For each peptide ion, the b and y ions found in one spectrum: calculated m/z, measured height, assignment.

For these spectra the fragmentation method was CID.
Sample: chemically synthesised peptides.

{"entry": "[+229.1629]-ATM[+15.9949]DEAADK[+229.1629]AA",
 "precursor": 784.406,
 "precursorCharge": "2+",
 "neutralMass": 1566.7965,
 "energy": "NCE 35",
 "ions": [[301.21, 800, "b1"], [402.26, 600, "b2"], [452.75, 100, "y7^2"], [510.26, 100, "y8^2"], [518.35, 10000, "y3"], [549.29, 500, "b3"], [583.78, 200, "y9^2"], [633.38, 1200, "y4"], [634.31, 500, "y10^2"], [664.32, 4099, "b4"], [704.41, 3899, "y5"], [739.88, 7202, "b10^2"], [793.36, 400, "b5"], [864.40, 600, "b6"], [904.49, 5098, "y7"], [935.43, 500, "b7"], [1019.52, 900, "y8"], [1050.46, 6001, "b8"], [1166.56, 200, "y9"], [1267.60, 800, "y10"]]}

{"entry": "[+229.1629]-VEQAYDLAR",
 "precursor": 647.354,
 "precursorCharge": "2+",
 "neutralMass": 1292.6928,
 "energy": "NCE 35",
 "ions": [[329.24, 100, "b1"], [359.24, 5098, "y3"], [458.28, 800, "b2"], [474.27, 300, "y4"], [586.34, 1100, "b3"], [657.38, 1000, "b4"], [708.37, 500, "y6"], [820.44, 700, "b5"], [836.43, 700, "y7"], [935.47, 10000, "b6"], [1048.55, 1000, "b7"], [1119.59, 1400, "b8"]]}

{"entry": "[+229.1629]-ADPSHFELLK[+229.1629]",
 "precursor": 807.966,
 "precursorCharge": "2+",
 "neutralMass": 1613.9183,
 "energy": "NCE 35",
 "ions": [[301.21, 600, "b1"], [376.28, 1600, "y1"], [416.23, 6802, "b2"], [489.36, 800, "y2"], [507.25, 200, "b7^2"], [563.79, 200, "b8^2"], [600.32, 800, "b4"], [602.44, 1000, "y3"], [657.87, 200, "y9^2"], [731.49, 800, "y4"], [737.38, 700, "b5"], [878.55, 1000, "y5"], [884.45, 300, "b6"], [1013.49, 800, "b7"], [1015.61, 500, "y6"], [1102.65, 200, "y7"], [1126.57, 700, "b8"], [1199.70, 10000, "y8"], [1239.66, 1000, "b9"], [1314.73, 400, "y9"]]}

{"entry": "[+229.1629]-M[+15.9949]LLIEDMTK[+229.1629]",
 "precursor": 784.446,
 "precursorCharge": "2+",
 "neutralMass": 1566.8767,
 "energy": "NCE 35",
 "ions": [[376.28, 3301, "y1"], [377.21, 2100, "b1"], [426.72, 1100, "y5^2"], [477.32, 1300, "y2"], [490.29, 1400, "b2"], [539.80, 2900, "y7^2"], [603.37, 2400, "b3"], [608.36, 10000, "y3"], [716.46, 2200, "b4"], [723.39, 3101, "y4"], [845.50, 1899, "b5"], [852.43, 4500, "y5"], [960.53, 4800, "b6"], [965.52, 4199, "y6"], [1078.60, 2800, "y7"], [1091.57, 600, "b7"], [1191.69, 3501, "y8"], [1192.62, 1899, "b8"]]}

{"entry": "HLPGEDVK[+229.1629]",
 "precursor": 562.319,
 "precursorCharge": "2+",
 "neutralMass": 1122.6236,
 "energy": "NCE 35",
 "ions": [[251.15, 4399, "b2"], [376.28, 900, "y1"], [405.22, 100, "b4"], [437.25, 2400, "y6^2"], [475.34, 600, "y2"], [493.79, 1100, "y7^2"], [534.27, 300, "b5"], [590.37, 200, "y3"], [649.29, 200, "b6"], [719.41, 600, "y4"], [748.36, 100, "b7"], [776.44, 100, "y5"], [873.49, 10000, "y6"]]}

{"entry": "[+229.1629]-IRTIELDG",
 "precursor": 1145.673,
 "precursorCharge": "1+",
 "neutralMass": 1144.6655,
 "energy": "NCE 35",
 "ions": [[499.36, 100, "b2"], [713.49, 100, "b4"], [803.43, 100, "y7"], [842.53, 1400, "b5"], [955.61, 400, "b6"], [1070.64, 10000, "b7"]]}

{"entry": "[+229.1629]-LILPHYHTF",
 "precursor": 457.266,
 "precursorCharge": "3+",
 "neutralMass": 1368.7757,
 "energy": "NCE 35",
 "ions": [[166.09, 1200, "y1"], [267.13, 1899, "y2"], [343.25, 3799, "b1"], [352.66, 300, "y5^2"], [401.19, 3899, "y6^2"], [402.27, 10000, "b5^2"], [404.19, 300, "y3"], [456.34, 400, "b2"], [483.80, 1300, "b6^2"], [552.33, 4099, "b7^2"], [567.26, 700, "y4"], [569.42, 5698, "b3"], [602.86, 2700, "b8^2"], [666.48, 400, "b4"], [704.32, 800, "y5"], [801.37, 900, "y6"], [803.53, 400, "b5"], [966.60, 600, "b6"]]}

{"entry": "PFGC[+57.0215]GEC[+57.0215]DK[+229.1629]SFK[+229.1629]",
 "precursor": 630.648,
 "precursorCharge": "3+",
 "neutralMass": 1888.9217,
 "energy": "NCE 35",
 "ions": [[245.13, 500, "b2"], [302.15, 300, "b3"], [376.28, 1000, "y1"], [462.18, 300, "b4"], [484.32, 2100, "y4^2"], [519.20, 200, "b5"], [523.34, 500, "y2"], [541.83, 900, "y5^2"], [610.38, 1801, "y3"], [640.78, 300, "b9^2"], [648.24, 300, "b6"], [684.30, 300, "b10^2"], [686.37, 500, "y7^2"], [714.88, 2200, "y8^2"], [757.83, 1899, "b11^2"], [794.90, 1200, "y9^2"], [823.41, 10000, "y10^2"], [896.94, 2000, "y11^2"], [923.30, 500, "b8"], [967.63, 100, "y4"]]}